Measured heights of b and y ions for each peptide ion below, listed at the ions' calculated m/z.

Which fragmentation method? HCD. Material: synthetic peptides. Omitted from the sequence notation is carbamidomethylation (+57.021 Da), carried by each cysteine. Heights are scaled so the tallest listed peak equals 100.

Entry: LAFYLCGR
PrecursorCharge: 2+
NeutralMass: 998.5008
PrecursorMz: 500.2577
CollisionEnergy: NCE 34
#Mass  rel. int.  Annotation
175.1190  13  y(1)
185.1284  36  b(2)
232.1404  7  y(2)
253.1312  8  y(4)(2+)
332.1969  7  b(3)
334.6629  2  y(5)(2+)
392.1711  32  y(3)
495.2602  1  b(4)
505.2551  83  y(4)
668.3185  87  y(5)
815.3868  100  y(6)
886.4240  46  y(7)

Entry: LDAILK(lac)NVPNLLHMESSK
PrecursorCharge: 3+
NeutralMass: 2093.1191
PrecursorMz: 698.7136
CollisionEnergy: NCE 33
#Mass  rel. int.  Annotation
147.1128  16  y(1)
229.1183  10  b(2)
300.1554  19  b(3)
413.2395  13  b(4)
627.8292  13  y(11)(2+)
684.8506  53  y(12)(2+)
784.9087  100  y(13)(2+)
841.4507  62  y(14)(2+)
991.0248  34  y(17)(2+)

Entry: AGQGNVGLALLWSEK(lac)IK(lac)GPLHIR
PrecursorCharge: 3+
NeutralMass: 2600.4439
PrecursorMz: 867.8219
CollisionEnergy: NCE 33
#Mass  rel. int.  Annotation
129.0659  21  b(2)
175.1190  100  y(1)
257.1244  16  b(3)
288.2030  24  y(2)
425.2619  24  y(3)
527.2573  23  b(6)
635.3987  27  y(5)
692.4202  69  y(6)
804.4489  16  y(12)(2+)
892.5363  52  y(7)
1421.8110  24  y(11)
1607.8904  25  y(12)

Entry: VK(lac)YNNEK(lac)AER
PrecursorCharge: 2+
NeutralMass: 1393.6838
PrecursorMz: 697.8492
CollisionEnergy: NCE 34
#Mass  rel. int.  Annotation
175.1190  11  y(1)
300.1918  28  b(2)
304.1616  3  y(2)
375.1987  7  y(3)
463.2551  3  b(3)
575.3148  10  y(4)
648.3149  2  y(9)(2+)
704.3574  5  y(5)
818.4003  12  y(6)
932.4432  35  y(7)
1095.5065  100  y(8)
1295.6226  5  y(9)

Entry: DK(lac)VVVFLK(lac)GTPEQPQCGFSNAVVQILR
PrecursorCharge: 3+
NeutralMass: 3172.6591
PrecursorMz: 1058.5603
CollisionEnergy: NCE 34
#Mass  rel. int.  Annotation
175.1190  80  y(1)
288.2030  31  y(2)
316.1503  98  b(2)
401.2871  28  y(3)
415.2187  100  b(3)
514.2871  71  b(4)
529.3456  43  y(4)
613.3555  25  b(5)
628.4141  40  y(5)
727.4825  28  y(6)
760.4240  25  b(6)
798.5196  19  y(7)
873.5081  22  b(7)
912.5625  27  y(8)
999.5945  68  y(9)
1146.6630  13  y(10)
1203.6844  76  y(11)